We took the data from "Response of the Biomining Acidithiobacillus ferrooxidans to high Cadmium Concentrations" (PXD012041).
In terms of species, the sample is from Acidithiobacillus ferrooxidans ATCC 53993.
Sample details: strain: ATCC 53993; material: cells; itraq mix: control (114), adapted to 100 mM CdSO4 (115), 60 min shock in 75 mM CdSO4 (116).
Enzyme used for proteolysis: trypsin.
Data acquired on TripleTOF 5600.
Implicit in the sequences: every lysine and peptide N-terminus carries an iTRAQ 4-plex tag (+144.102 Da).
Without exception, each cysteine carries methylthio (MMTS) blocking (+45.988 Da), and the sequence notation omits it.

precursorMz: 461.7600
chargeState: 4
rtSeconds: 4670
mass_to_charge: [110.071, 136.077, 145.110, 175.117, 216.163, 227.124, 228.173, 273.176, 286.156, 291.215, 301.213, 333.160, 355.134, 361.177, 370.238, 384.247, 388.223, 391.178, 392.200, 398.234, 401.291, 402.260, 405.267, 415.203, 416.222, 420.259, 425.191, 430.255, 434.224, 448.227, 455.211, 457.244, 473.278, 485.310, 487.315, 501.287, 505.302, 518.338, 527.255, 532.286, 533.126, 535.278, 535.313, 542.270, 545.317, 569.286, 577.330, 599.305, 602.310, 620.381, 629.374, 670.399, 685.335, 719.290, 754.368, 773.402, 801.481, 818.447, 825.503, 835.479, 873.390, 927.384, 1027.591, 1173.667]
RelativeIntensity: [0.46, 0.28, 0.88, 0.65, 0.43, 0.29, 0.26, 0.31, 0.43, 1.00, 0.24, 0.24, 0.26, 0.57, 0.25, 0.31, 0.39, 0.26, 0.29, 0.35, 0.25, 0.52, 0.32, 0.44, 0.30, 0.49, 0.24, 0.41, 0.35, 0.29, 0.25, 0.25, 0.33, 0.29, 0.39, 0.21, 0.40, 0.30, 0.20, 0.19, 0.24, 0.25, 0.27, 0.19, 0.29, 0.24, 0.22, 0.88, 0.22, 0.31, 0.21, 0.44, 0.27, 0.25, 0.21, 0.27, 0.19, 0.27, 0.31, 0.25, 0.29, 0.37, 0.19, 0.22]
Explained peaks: 291.215: y1 +K; 420.259: y2 +E; 620.381: y4 +SI; 599.305: b4; 457.244: b7(2+) +VQS; 501.287: y8-17(2+); 535.313: b4-64; 448.227: b7-18(2+); 110.071: Imm-H; 145.110: cleaved tag
Sequences that fit:
- M[+15.9949]GIHVQSLTPSIEK (0.90)
Molecular formula: C75[13C]6H138N20[15N]2O24S; Theoretical neutral mass: 1843.0117 Da; Share of listed intensity explained: 24%; Protein: Probable periplasmic serine endoprotease DegP-like (DN052_10560, A0A2W1KEG6); Neutral mass: 1843.011 Da; Residues the ladder does not order: M1-H4, V5-S7, L8-P10, S11-I12